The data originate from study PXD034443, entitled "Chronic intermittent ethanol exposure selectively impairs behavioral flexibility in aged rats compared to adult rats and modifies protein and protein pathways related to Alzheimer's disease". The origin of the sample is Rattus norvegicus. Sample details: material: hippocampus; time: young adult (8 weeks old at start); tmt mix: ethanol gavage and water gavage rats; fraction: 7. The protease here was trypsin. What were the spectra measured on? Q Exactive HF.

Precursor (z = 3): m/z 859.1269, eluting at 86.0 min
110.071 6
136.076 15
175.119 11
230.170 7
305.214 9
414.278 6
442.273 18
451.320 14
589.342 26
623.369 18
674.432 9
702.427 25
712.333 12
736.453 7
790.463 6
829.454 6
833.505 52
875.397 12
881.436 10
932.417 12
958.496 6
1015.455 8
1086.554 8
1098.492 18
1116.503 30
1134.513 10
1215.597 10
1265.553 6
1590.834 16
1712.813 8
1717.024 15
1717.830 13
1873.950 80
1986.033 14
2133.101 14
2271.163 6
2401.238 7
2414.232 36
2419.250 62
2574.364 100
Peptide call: EK[TMTpro]IDLENTLEQEQEALVNR, 0.80 or anything else, 0.20
Neutral mass: 2574.359 Da
Interpreted peaks: 175.119 = y1 | 305.214 = tag ion | 790.463 = b4 | 829.454 = y7 | 958.496 = y8 | 1086.554 = y9 | 1215.597 = y10 | 2401.238 = b18